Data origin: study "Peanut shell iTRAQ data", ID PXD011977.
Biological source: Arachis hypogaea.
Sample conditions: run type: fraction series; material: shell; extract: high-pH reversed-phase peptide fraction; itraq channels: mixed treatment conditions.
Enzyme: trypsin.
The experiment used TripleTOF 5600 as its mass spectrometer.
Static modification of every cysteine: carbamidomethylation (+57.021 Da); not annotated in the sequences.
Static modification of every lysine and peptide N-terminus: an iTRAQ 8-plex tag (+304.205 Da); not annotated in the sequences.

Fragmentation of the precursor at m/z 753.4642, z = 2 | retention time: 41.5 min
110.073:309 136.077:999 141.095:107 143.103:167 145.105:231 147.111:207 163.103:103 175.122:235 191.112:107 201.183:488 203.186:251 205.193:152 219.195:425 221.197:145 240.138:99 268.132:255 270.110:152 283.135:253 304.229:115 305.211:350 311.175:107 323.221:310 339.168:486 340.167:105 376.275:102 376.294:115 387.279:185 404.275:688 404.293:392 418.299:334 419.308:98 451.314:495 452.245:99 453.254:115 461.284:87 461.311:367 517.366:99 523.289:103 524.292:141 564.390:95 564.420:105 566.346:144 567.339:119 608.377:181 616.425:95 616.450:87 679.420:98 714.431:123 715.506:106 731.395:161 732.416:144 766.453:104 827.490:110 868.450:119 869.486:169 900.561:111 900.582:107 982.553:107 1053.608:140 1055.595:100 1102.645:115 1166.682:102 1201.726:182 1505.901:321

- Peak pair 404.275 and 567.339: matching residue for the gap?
  The distance between the peaks is 163.064, which fits the residue mass of tyrosine (Y), 163.063.

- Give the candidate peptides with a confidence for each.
  VYFLLDK 0.90

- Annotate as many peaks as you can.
  451.314,y1+ +K
566.346,y2+ +D
679.420,y3+ +L
1102.645,y6+ +YFL
404.275,b1+ +V
567.339,b2+ +Y
827.490,b4+ +FL
1055.595,b6+ +LD
461.284,y5-H2O++
1505.901,prec+
136.077,immonium Y
305.211,tag ion

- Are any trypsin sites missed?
  No missed cleavages.

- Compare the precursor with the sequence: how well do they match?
  Calculated m/z 753.4630 implies an error of +1.6 ppm.